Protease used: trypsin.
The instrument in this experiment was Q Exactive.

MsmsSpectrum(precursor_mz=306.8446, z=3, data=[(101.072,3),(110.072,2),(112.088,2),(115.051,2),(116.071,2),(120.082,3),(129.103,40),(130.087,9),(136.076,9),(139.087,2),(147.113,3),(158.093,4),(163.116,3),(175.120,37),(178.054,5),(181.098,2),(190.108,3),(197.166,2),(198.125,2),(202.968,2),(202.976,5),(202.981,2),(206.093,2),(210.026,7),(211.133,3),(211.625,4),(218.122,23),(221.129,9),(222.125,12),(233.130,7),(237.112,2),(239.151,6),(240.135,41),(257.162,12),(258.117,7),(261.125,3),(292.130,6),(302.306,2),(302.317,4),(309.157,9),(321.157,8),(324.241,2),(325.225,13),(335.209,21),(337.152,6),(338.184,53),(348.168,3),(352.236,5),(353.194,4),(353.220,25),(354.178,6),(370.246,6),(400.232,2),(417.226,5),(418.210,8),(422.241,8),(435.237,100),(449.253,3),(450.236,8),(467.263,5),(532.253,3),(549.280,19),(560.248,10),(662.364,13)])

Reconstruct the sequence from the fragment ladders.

In neutral form, the 3+ precursor at m/z 306.8446 has a mass of 917.512 Da.

y series, read from the C-terminus, beginning at water plus a proton (19.018):
y1 175.120: +156.102 = R
y2 338.184: +163.064 = Y
y3 435.237: +97.053 = P
y4 549.280: +114.043 = N
y5 662.364: +113.084 = L/I
Taking the last y ion from MH+ leaves 256.16 = maybe K + Q; order not shown

Reading the b ions from the N-terminus, with a proton (1.007) as the start:
b2 257.162: +256.155 = maybe K + Q; order not shown
b3 370.246: +113.084 = L/I

That gives <256.155>LNPYR; these steps do not settle the rest. Any L could be I.

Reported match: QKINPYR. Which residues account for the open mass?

QK weighs 256.154, for the gap of 256.155.
Whole peptide: calculated 917.508 Da, measured 917.512.

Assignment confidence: 0.99
Peak labels: 435.237 [y3] | 338.184 [y2] | 240.135 [b2-NH3] | 175.120 [y1] | 353.220 [b3-NH3] | 218.122 [y3++] | 549.280 [y4] | 662.364 [y5] | 257.162 [b2] | 136.076 [Imm-Y] | 418.210 [y3-NH3] | 321.157 [y2-NH3] | 233.130 [int. PY-CO] | 239.151 [b2-H2O] | 370.246 [b3] | 467.263 [b4-NH3] | 417.226 [y3-H2O] | 352.236 [b3-H2O] | 158.093 [y1-NH3] | 261.125 [int. PY] | 532.253 [y4-NH3] | 101.072 [a1] | 112.088 [Imm-R-NH3]